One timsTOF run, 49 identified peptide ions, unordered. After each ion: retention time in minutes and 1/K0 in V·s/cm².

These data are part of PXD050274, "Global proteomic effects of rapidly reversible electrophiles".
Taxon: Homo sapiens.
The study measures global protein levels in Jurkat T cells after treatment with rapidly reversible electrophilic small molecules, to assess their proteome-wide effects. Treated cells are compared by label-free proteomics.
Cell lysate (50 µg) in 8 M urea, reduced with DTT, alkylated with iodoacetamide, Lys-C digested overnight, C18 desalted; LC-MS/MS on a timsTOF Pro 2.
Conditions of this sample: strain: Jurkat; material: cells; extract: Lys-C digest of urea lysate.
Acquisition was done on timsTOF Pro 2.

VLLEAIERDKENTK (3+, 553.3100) RT 24.7 min; 1/K0 = 0.824
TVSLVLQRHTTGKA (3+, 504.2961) RT 20.6 min; 1/K0 = 0.767
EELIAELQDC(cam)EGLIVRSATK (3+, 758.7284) RT 42.5 min; 1/K0 = 0.992
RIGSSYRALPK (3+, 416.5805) RT 18.2 min; 1/K0 = 0.757
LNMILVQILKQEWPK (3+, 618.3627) RT 48.4 min; 1/K0 = 0.851
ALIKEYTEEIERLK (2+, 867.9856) RT 32.7 min; 1/K0 = 1.127
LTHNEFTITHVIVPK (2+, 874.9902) RT 29.8 min; 1/K0 = 1.133
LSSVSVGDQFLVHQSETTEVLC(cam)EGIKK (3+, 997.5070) RT 35.9 min; 1/K0 = 1.184
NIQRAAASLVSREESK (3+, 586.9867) RT 24.4 min; 1/K0 = 0.882
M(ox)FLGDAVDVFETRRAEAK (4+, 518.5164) RT 34.5 min; 1/K0 = 0.771
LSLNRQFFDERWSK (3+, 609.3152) RT 32.3 min; 1/K0 = 0.838
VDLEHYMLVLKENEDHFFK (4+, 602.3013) RT 42.9 min; 1/K0 = 0.816
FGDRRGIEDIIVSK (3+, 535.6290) RT 28.8 min; 1/K0 = 0.770
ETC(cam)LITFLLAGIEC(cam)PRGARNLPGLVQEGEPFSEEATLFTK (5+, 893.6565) RT 54.1 min; 1/K0 = 1.054
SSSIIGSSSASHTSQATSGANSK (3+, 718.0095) RT 17.8 min; 1/K0 = 0.959
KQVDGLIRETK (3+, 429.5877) RT 18.0 min; 1/K0 = 0.768
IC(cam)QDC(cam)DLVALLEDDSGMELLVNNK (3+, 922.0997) RT 52.3 min; 1/K0 = 1.111
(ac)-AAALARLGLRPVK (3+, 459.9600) RT 37.3 min; 1/K0 = 0.746
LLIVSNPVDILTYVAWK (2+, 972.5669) RT 56.3 min; 1/K0 = 1.184
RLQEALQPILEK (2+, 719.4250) RT 29.5 min; 1/K0 = 1.025
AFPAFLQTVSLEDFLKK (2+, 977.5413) RT 49.3 min; 1/K0 = 1.231
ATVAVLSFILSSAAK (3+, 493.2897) RT 50.2 min; 1/K0 = 0.817
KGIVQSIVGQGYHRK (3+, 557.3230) RT 22.5 min; 1/K0 = 0.854
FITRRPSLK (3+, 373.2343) RT 18.4 min; 1/K0 = 0.708
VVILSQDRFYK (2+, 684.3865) RT 28.6 min; 1/K0 = 0.986
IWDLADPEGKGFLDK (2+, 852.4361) RT 37.9 min; 1/K0 = 1.082
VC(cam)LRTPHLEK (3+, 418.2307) RT 21.1 min; 1/K0 = 0.731
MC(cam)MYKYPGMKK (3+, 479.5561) RT 21.6 min; 1/K0 = 0.735
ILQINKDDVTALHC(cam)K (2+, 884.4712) RT 26.4 min; 1/K0 = 1.112
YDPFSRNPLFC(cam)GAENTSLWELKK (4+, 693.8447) RT 40.9 min; 1/K0 = 0.907
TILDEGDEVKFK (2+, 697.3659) RT 28.9 min; 1/K0 = 0.995
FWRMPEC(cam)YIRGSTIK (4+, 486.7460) RT 31.6 min; 1/K0 = 0.821
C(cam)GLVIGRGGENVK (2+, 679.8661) RT 21.9 min; 1/K0 = 1.018
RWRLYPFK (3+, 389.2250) RT 29.3 min; 1/K0 = 0.719
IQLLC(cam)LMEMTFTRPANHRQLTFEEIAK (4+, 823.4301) RT 45.3 min; 1/K0 = 1.027
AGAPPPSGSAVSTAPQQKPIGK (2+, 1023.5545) RT 19.6 min; 1/K0 = 1.167
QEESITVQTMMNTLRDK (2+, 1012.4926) RT 37.6 min; 1/K0 = 1.242
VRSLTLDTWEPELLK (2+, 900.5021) RT 39.4 min; 1/K0 = 1.129
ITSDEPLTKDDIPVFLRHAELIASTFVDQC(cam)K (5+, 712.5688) RT 50.4 min; 1/K0 = 0.953
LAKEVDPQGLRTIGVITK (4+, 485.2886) RT 29.4 min; 1/K0 = 0.815
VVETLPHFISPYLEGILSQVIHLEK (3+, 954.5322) RT 55.6 min; 1/K0 = 1.148
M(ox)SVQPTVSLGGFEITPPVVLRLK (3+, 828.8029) RT 45.7 min; 1/K0 = 1.041
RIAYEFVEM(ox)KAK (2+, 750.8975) RT 23.2 min; 1/K0 = 1.046
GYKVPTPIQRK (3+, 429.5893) RT 20.2 min; 1/K0 = 0.763
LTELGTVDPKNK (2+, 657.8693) RT 21.4 min; 1/K0 = 0.997
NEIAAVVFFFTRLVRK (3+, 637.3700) RT 53.4 min; 1/K0 = 0.869
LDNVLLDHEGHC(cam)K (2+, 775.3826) RT 23.4 min; 1/K0 = 1.044
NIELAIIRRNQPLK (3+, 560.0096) RT 28.8 min; 1/K0 = 0.812
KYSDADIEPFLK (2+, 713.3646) RT 31.4 min; 1/K0 = 0.993